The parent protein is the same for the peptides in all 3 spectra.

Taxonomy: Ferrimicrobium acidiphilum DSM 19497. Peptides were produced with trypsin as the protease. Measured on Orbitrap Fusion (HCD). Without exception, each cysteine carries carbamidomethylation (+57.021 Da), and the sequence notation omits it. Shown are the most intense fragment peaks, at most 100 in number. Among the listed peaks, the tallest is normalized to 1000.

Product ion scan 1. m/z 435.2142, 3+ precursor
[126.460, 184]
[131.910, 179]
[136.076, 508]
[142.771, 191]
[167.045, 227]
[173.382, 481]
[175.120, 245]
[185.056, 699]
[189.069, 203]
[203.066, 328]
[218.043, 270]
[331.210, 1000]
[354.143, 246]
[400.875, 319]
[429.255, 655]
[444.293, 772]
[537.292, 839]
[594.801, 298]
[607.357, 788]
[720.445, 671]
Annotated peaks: 136.076 -> Y immonium, 175.120 -> y1, 203.066 -> a2, 331.210 -> y3, 354.143 -> int. SEH, 429.255 -> y7(2+), 444.293 -> y4, 537.292 -> y9(2+), 594.801 -> y10(2+), 607.357 -> y5, 720.445 -> y6
Sequences that fit:
* DDSEHLYLGVR, confident

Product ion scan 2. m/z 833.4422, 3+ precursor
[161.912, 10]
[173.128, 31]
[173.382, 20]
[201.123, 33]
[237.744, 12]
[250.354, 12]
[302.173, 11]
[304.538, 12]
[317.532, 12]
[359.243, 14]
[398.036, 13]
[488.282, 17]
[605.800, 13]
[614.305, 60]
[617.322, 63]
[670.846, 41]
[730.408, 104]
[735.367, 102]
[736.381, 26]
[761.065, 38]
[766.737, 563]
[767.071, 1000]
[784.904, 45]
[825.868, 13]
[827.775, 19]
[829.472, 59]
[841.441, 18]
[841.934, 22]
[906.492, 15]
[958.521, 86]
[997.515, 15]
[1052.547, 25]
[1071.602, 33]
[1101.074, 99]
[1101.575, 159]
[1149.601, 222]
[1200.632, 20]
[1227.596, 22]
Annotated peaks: 173.128 -> a2, 201.123 -> b2, 359.243 -> y3, 488.282 -> y4, 617.322 -> y5, 730.408 -> y6, 766.737 -> y20(3+), 767.071 -> y20(3+) M+1, 829.472 -> y7, 958.521 -> y8, 997.515 -> b9, 1052.547 -> y18(2+), 1071.602 -> y9, 1101.074 -> y19(2+), 1101.575 -> y19(2+) M+1, 1149.601 -> y20(2+)
Sequences that fit:
* VTPPSFRPDVTTEIEVIEEIAR, confident

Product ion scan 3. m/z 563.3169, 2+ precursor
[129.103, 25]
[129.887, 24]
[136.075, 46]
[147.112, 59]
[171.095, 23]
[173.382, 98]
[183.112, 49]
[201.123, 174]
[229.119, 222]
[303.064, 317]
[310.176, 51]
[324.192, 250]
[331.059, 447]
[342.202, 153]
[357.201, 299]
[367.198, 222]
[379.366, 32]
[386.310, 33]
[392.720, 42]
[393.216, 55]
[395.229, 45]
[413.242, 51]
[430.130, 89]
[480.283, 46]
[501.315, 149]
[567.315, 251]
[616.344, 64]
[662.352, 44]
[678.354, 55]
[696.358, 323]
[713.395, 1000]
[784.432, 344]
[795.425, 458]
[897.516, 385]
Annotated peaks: 201.123 -> a2, 229.119 -> b2, 324.192 -> b3-18, 342.202 -> b3, 357.201 -> y7(2+), 392.720 -> y8(2+), 395.229 -> b4-18, 413.242 -> b4, 501.315 -> y5, 616.344 -> y6, 696.358 -> b7, 713.395 -> y7, 784.432 -> y8, 897.516 -> y9
Sequences that fit:
* EVLAPDAALAR, confident

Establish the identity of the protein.
Phenylalanine--tRNA ligase beta subunit (pheT, A0A0D8FSR6).

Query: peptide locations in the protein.
EVLAPDAALAR (436-446), VTPPSFRPDVTTEIEVIEEIAR (460-481), DDSEHLYLGVR (761-771).

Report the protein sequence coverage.
Coverage = 44/807 residues = 5%.